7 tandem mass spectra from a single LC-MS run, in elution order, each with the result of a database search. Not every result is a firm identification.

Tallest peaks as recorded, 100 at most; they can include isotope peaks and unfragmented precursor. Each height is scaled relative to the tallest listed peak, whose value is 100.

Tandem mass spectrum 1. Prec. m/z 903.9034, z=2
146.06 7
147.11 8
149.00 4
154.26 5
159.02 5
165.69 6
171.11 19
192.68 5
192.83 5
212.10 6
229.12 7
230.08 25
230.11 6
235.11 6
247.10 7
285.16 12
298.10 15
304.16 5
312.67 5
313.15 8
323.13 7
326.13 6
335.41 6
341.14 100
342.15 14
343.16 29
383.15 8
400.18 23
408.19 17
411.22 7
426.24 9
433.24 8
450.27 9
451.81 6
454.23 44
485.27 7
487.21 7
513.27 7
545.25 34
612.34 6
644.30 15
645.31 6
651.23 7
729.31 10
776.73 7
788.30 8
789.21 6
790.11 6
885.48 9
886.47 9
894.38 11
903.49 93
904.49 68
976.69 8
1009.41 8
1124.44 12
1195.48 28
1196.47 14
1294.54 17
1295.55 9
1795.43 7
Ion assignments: y1 +K 147.11 | y3 +C(cam)T 408.19 | y4 +H 545.25 | y6 +FW(ox) 894.38 | y7 +D 1009.41 | y8 +D 1124.44 | y9 +A 1195.48 | y10 +V 1294.54 | b2 +GI 171.11 | b3 +N 285.16 | b4 +D 400.18 | b5 +L 513.27 | b6 +V 612.34 | y5-H2O 729.31 | b4-NH3 383.15 | a5 485.27 | int IND 343.16 | int FW(ox)H 487.21 | y9 isotope 1196.47 | y10 isotope 1295.55
Candidate sequences: {"GINDLVADDFW(ox)HC(cam)TK": 0.75}

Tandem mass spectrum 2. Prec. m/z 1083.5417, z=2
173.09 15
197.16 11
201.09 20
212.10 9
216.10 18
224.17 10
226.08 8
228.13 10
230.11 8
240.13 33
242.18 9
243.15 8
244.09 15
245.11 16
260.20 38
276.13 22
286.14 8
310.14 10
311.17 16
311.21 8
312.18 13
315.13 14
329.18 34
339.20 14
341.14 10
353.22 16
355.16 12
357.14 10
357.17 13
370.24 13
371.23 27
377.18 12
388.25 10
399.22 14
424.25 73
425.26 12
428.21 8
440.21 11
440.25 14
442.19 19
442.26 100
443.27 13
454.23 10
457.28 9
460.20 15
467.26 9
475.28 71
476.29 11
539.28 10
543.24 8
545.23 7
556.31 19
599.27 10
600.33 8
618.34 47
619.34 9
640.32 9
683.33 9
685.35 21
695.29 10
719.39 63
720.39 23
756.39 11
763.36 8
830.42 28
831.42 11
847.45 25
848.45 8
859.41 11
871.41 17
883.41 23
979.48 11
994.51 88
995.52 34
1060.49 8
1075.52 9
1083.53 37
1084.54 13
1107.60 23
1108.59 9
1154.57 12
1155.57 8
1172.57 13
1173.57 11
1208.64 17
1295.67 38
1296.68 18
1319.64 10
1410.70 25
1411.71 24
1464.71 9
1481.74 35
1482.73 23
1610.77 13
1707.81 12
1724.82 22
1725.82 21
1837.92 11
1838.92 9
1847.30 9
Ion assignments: y2 +LK 260.20 | y3 +Q 388.25 | y4 +S 475.28 | y5 +E(me) 618.34 | y6 +T 719.39 | y7 +Q 847.45 | y8 +F 994.51 | y9 +I 1107.60 | y10 +T 1208.64 | y11 +S 1295.67 | y12 +D 1410.70 | y13 +A 1481.74 | y14 +E 1610.77 | y15 +N 1724.82 | y16 +L 1837.92 | b2 +AE 201.09 | b3 +K 329.18 | b4 +L 442.26 | b5 +N 556.31 | b6 +E 685.35 | b7 +A 756.39 | b8 +D 871.41 | b11 +STI 1172.57 | b12 +F 1319.64 | y2-H2O 242.18 | y3-H2O 370.24 | y3-NH3 371.23 | y4-H2O 457.28 | y5-H2O 600.33 | y7-NH3 830.42 | y13-NH3 1464.71 | b3-H2O 311.17 | b4-H2O 424.25 | b5-NH3 539.28 | b11-H2O 1154.57 | a2 173.09 | int QT-H2O 212.10 | int SQ 216.10 | int NE-H2O 226.08 | int LN 228.13 | int QT 230.11 | int NE 244.09 | int TE(me) 245.11 | int FQ 276.13 | int NEA 315.13 | int LNE 357.17 | int FQT 377.18 | int LNEA 428.21 | int QTE(me)S 460.20 | b4-H2O isotope 425.26 | b4 isotope 443.27 | y4 isotope 476.29 | y5 isotope 619.34 | y6 isotope 720.39 | y7 isotope 848.45 | y8 isotope 995.52 | y9 isotope 1108.59 | b11-H2O isotope 1155.57 | b11 isotope 1173.57 | y11 isotope 1296.68 | y12 isotope 1411.71 | y13 isotope 1482.73 | y15 isotope 1725.82 | y16 isotope 1838.92
Candidate sequences: {"AEKLNEADSTIFQTE(me)SQLK": 0.90}

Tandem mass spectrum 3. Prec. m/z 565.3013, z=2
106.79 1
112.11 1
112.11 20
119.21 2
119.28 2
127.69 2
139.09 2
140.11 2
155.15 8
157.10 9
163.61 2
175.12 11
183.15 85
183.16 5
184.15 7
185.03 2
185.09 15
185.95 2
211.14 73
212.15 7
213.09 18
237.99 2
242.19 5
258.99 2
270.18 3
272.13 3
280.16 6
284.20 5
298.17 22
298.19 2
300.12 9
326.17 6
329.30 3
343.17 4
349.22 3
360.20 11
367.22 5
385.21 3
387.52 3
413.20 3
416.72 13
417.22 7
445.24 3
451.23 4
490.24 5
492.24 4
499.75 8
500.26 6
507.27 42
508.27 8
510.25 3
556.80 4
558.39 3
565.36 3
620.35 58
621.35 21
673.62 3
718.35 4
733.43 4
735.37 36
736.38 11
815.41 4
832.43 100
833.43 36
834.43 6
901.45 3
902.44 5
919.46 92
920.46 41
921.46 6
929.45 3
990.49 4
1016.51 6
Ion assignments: y1 +R 175.12 | y3 +AN 360.20 | y4 +F 507.27 | y5 +I 620.35 | y6 +D 735.37 | y7 +P 832.43 | y7++ 416.72 | y8 +S 919.46 | y9 +A 990.49 | b1 +(+26)-L 140.11 | b2 +A 211.14 | b3 +S 298.17 | b5 +PD 510.25 | y2-NH3 272.13 | y3-NH3 343.17 | y4-NH3 490.24 | y6-NH3 718.35 | y7-NH3 815.41 | y8-H2O 901.45 | y8-H2O++ 451.23 | b3-H2O 280.16 | b5-H2O 492.24 | a1 112.11 | a2 183.15 | a3 270.18 | int SP-CO 157.10 | int SP 185.09 | int PD 213.09 | int SPD 300.12 | int PDI 326.17 | int SPDI 413.20 | a2 isotope 184.15 | b2 isotope 212.15 | y7++ isotope 417.22 | y4 isotope 508.27 | y5 isotope 621.35 | y6 isotope 736.38 | y7 isotope 833.43 | y7 2nd isotope 834.43 | y8 isotope 920.46 | y8 2nd isotope 921.46
Candidate sequences: {"(+26)-LASPDIFANR": 0.80}

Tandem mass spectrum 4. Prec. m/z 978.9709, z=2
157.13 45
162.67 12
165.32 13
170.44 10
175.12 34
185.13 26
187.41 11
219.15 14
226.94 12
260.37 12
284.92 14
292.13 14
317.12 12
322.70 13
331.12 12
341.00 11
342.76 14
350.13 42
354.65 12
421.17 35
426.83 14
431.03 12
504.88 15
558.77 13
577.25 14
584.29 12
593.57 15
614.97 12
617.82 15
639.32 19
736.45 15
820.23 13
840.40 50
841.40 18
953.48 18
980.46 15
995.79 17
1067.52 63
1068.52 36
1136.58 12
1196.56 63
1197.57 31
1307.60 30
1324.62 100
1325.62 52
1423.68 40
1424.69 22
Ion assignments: y1 +R 175.12 | y4 +W(ox)YV 639.32 | y6 +SN 840.40 | y7 +L 953.48 | y8 +N 1067.52 | y9 +E 1196.56 | y10 +Q 1324.62 | y11 +V 1423.68 | b2 +AI 185.13 | y10-NH3 1307.60 | a2 157.13 | int NW(ox) 317.12 | int SDF 350.13 | y6 isotope 841.40 | y8 isotope 1068.52 | y9 isotope 1197.57 | y10 isotope 1325.62 | y11 isotope 1424.69
Candidate sequences: {"AISDFVQENLSNW(ox)YVR": 0.70}

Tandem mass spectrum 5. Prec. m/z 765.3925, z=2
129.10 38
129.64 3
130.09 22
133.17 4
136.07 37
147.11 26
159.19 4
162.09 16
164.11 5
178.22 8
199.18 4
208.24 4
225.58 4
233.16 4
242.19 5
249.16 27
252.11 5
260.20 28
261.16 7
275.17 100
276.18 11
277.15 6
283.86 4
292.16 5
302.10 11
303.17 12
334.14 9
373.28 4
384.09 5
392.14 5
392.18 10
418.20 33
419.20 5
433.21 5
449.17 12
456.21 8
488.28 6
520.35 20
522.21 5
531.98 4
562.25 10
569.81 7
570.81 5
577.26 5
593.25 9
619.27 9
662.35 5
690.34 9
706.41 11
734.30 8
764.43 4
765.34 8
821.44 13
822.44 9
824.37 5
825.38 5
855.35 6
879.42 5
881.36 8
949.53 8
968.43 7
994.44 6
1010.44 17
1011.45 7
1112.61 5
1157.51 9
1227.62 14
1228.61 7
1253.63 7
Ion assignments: y1 +K 147.11 | y2 +L 260.20 | y3 +L 373.28 | y4 +F 520.35 | y6 +AD 706.41 | y7 +D 821.44 | y8 +K 949.53 | y10 +DY 1227.62 | b2 +(+26)-YI 303.17 | b3 +D 418.20 | b8 1010.44 | b9 +F 1157.51 | y1-H2O 129.10 | y1-NH3 130.09 | y2-H2O 242.19 | a1 162.09 | a2 275.17 | int FL-CO 233.16 | int FL 261.16 | int YK 292.16 | int DAD 302.10 | int ADF 334.14 | int IDY 392.18 | int DADF 449.17 | int DYKD 522.21 | Y immonium 136.07 | a2 isotope 276.18 | b3 isotope 419.20 | y7 isotope 822.44 | b8 isotope 1011.45 | y10 isotope 1228.61
Candidate sequences: {"(+26)-YIDYKDADFLLK": 0.85}

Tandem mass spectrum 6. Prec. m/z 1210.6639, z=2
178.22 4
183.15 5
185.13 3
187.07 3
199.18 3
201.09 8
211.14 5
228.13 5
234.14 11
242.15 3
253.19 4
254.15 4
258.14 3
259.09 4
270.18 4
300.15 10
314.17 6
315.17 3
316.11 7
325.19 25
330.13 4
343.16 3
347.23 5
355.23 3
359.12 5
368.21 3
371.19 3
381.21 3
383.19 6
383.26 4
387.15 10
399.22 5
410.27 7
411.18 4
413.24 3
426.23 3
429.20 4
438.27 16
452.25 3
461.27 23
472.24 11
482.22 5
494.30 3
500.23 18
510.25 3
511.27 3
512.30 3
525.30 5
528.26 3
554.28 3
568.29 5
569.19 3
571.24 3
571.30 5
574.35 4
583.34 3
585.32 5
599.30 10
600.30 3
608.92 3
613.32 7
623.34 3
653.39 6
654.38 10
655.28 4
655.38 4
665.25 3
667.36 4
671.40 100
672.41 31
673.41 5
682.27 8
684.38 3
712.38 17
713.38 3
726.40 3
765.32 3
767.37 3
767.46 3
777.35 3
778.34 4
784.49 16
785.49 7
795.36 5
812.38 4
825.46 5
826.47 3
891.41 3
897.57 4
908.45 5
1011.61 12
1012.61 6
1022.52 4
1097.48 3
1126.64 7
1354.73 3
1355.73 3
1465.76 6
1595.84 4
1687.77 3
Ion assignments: y2 +SK 234.14 | y3 +L 347.23 | y4 +N 461.27 | y5 +I 574.35 | y6 +P 671.40 | y7 +L 784.49 | y8 +I 897.57 | y9 +N 1011.61 | y10 +N(deam) 1126.64 | y12 +NN 1354.73 | b2 +IA 185.13 | b3 +E 314.17 | b5 +EG 500.23 | b6 +I 613.32 | b7 +V 712.38 | b8 +L 825.46 | y6-H2O 653.39 | y6-NH3 654.38 | y7-NH3 767.46 | y13-NH3 1465.76 | b5-H2O 482.22 | a5 472.24 | a6 585.32 | a7 684.38 | int LP-CO 183.15 | int EG 187.07 | int AE 201.09 | int LP 211.14 | int NI 228.13 | int LQ 242.15 | int EE 259.09 | int GIV 270.18 | int EGI 300.15 | int NLS 315.17 | int EEG 316.11 | int PIN 325.19 | int AEE 330.13 | int N(deam)NI 343.16 | int LLQ 355.23 | int GIVL 383.26 | int AEEG 387.15 | int EGIV 399.22 | int EEGI 429.20 | int NILP 438.27 | int PINLS 525.30 | y6 isotope 672.41 | y6 2nd isotope 673.41 | b7 isotope 713.38 | y7 isotope 785.49 | b8 isotope 826.47 | y9 isotope 1012.61 | y12 isotope 1355.73
Candidate sequences: {"IAEEGIVLLQNNN(deam)NILPINLSK": 0.90}

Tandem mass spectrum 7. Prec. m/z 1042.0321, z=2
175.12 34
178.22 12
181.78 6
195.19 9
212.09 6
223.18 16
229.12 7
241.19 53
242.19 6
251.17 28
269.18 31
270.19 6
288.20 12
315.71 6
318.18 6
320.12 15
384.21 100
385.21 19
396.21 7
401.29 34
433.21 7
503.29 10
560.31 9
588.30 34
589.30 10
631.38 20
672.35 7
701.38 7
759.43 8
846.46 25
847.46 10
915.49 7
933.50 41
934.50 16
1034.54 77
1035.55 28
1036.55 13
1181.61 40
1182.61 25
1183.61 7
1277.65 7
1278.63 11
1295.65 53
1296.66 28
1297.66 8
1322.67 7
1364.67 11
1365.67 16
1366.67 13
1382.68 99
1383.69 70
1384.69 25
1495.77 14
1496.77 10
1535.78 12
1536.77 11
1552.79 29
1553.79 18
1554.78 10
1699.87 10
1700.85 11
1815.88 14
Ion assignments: y1 +R 175.12 | y2 +I 288.20 | y3 +L 401.29 | y5 +TE 631.38 | y6 +Q 759.43 | y7 +S 846.46 | y8 +S 933.50 | y9 +T 1034.54 | y10 +F 1181.61 | y11 +N 1295.65 | y12 +S 1382.68 | y13 +L 1495.77 | y14 +G 1552.79 | y15 +F 1699.87 | b2 +(ac)-IL 269.18 | b3 +D 384.21 | b5 +FG 588.30 | b6 +L 701.38 | y8-H2O 915.49 | y11-H2O 1277.65 | y11-NH3 1278.63 | y12-H2O 1364.67 | y12-NH3 1365.67 | y14-NH3 1535.78 | b2-H2O 251.17 | a2 241.19 | a5 560.31 | int LD 229.12 | int FGL 318.18 | int DFG 320.12 | int LDFG 433.21 | a2 isotope 242.19 | b2 isotope 270.19 | b3 isotope 385.21 | b5 isotope 589.30 | y7 isotope 847.46 | y8 isotope 934.50 | y9 isotope 1035.55 | y9 2nd isotope 1036.55 | y10 isotope 1182.61 | y10 2nd isotope 1183.61 | y11 isotope 1296.66 | y11 2nd isotope 1297.66 | y12-NH3 isotope 1366.67 | y12 isotope 1383.69 | y12 2nd isotope 1384.69 | y13 isotope 1496.77 | y14-NH3 isotope 1536.77 | y14 isotope 1553.79 | y14 2nd isotope 1554.78
Candidate sequences: {"(ac)-ILDFGLSNFTSSQTELIR": 0.85}

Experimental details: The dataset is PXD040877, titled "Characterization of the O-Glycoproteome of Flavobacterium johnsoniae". Species: Flavobacterium johnsoniae UW101. Sample conditions: strain: UW101; material: soluble fraction; extract: SDS-PAGE gel bands, trypsin digest. Protease for the digest: trypsin. Acquisition was done on Orbitrap Fusion Lumos.